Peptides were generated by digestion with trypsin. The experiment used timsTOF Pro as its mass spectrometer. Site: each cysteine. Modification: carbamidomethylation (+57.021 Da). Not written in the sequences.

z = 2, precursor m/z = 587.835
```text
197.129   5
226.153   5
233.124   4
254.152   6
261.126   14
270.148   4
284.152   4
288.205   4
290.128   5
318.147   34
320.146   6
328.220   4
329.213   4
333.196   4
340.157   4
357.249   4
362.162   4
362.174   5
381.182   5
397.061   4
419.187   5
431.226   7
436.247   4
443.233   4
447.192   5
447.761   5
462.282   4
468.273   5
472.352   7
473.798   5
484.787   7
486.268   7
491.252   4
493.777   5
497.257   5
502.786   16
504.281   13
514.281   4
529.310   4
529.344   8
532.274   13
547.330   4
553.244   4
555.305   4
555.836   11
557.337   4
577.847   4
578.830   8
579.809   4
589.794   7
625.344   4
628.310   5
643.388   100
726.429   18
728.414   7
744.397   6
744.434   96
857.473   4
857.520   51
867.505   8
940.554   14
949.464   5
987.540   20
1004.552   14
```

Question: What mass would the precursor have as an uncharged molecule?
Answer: M = (m/z − 1.00728) × 2 = 1173.655 Da.

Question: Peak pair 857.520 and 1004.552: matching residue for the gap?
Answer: With a residue mass of 147.035, methionine (M) with oxidation matches the gap of 147.032.

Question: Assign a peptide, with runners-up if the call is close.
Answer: GIM[Oxidation]LTGGGALLR
Certainty: 99%

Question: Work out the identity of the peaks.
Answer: 288.205 -> y2 | 529.344 -> y5 | 643.388 -> y7 | 744.434 -> y8 | 857.520 -> y9 | 1004.552 -> y10 | 502.786 -> y10(2+) | 318.147 -> b3 | 431.226 -> b4 | 532.274 -> b5 | 726.429 -> y8-H2O | 940.554 -> y10-CH4SO | 987.540 -> y10-NH3 | 493.777 -> y10-H2O(2+) | 628.310 -> b7-H2O | 504.281 -> a5 | 555.836 -> precursor-CH4SO(2+) | 578.830 -> precursor-H2O(2+) | 261.126 -> internal IM[Oxidation] | 362.174 -> internal M[Oxidation]LT

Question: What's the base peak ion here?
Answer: Peak at m/z 643.388, assigned y7: the last 7 residues (GGGALLR), charge 1+.

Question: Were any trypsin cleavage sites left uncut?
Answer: Missed sites: 0.